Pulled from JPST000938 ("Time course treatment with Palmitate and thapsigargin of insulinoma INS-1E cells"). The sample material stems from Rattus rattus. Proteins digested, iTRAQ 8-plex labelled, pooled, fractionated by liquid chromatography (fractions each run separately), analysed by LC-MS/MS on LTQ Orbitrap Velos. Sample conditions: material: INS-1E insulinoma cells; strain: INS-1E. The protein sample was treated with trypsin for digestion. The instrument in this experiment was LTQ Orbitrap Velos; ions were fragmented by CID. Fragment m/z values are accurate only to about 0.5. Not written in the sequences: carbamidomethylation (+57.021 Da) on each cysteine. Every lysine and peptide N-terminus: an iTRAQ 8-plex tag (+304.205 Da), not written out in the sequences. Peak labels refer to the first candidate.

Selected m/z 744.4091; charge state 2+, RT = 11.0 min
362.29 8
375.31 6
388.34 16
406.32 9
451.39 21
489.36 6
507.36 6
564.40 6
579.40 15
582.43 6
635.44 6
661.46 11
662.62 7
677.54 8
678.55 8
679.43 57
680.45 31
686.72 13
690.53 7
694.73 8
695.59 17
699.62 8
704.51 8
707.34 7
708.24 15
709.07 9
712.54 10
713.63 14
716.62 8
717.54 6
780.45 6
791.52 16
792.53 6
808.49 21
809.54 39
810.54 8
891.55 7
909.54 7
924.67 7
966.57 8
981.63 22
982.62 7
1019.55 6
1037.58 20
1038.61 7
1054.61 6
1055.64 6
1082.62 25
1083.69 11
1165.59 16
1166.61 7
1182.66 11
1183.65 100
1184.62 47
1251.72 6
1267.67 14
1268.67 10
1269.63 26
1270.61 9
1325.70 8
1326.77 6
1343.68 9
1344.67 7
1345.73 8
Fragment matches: 451.39 [y1 +K], 579.40 [y3 +GA], 680.45 [y4 +T], 809.54 [y5 +E], 924.67 [y6 +D], 981.63 [y7 +G], 1082.62 [y8 +T], 406.32 [b1 +T], 507.36 [b2 +T], 564.40 [b3 +G], 679.43 [b4 +D], 808.49 [b5 +E], 909.54 [b6 +T], 966.57 [b7 +G], 1037.58 [b8 +A], 791.52 [y5-H2O], 489.36 [b2-H2O], 661.46 [b4-H2O], 891.55 [b6-H2O], 1019.55 [b8-H2O], 780.45 [a5], 810.54 [y5 iso1], 982.62 [y7 iso1], 1038.61 [b8 iso1], 1083.69 [y8 iso1]
Peptide call: TTGDETGAK
Match confidence: firm
Theoretical neutral mass: 1486.8089 Da | Intensity explained: 43% | Bond coverage: 8 of 8